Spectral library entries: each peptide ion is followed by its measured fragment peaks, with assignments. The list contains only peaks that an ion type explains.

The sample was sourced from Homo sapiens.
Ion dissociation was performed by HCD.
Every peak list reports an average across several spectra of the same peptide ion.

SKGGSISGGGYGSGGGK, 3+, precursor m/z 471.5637
129.102[61] [y1-18]
130.086[19] [y1-17]
136.076[100] [imm. Y]
145.060[9] [int(GS)]
147.112[21] [y1]
184.072[6] [int(GGS-18)]
202.082[10] [int(GGS)]
204.134[9] [y2]
216.136[6] [b2]
261.156[15] [y3]
318.178[25] [y4]
405.206[16] [y5]
417.210[8] [b5]
444.222[14] [y6-18]
462.231[79] [y6]
625.291[15] [y7]
682.313[13] [y8]
739.342[13] [y9]
796.364[11] [y10]
Confidence: firm, 99%

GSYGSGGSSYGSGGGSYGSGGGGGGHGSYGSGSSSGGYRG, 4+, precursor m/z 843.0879
136.076[100] [imm. Y]
145.061[8] [b2]
184.071[10] [int(GSG-18)]
193.097[9] [int(YG-28)]
202.082[14] [int(GSG)]
221.092[6] [int(YG)]
223.107[11] [int(SY-28)]
251.102[4] [int(SY)]
259.103[6] [int(GSGG)]
290.113[11] [b3-18]
308.124[7] [b3]
347.134[9] [b4-18]
365.145[7] [b4]
434.167[6] [b5-18]
452.226[8] [y4]
491.188[8] [b6-18]
509.198[5] [b6]
548.209[8] [b7-18]
566.220[5] [b7]
635.242[7] [b8-18]
653.254[4] [b8]
765.321[6] [y17^2]
770.341[13] [y8]
793.832[12] [y18^2]
822.343[22] [y19^2]
850.853[43] [y20^2]
879.363[21] [y21^2]
913.874[13] [y22-18^2]
914.388[31] [y10]
922.879[70] [y22^2]
942.885[5] [y23-17^2]
951.389[26] [y23^2]
1032.920[7] [y24^2]
1076.435[7] [y25^2]
1104.948[5] [y26^2]
1133.458[7] [y27^2]
1205.490[4] [y29^2]
1221.511[25] [y13]
Confidence: firm, 98%

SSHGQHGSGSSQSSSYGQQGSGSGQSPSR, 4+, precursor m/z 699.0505
136.076[63] [imm. Y]
145.060[6] [int(GS)]
175.119[8] [y1]
186.087[25] [int(GQ)]
221.092[6] [int(YG)]
312.131[5] [b3]
342.178[6] [y3-17]
349.151[9] [int(YGQ)]
359.204[44] [y3]
446.236[45] [y4]
497.211[4] [b5]
505.212[4] [b11^2]
515.239[8] [y11-18^2]
560.231[11] [b12-18^2]
569.237[16] [b12^2]
574.297[8] [y5]
603.748[13] [b13-18^2]
612.753[14] [b13^2]
631.317[46] [y6]
634.269[8] [b6]
647.262[9] [b14-18^2]
690.782[34] [b15-18^2]
718.349[24] [y7]
772.311[5] [b16-18^2]
775.370[63] [y8]
862.402[41] [y9]
901.411[11] [y10-18]
919.423[100] [y10]
1030.461[12] [y11-17]
1047.482[25] [y11]
1137.472[4] [b12]
Confidence: firm, 99%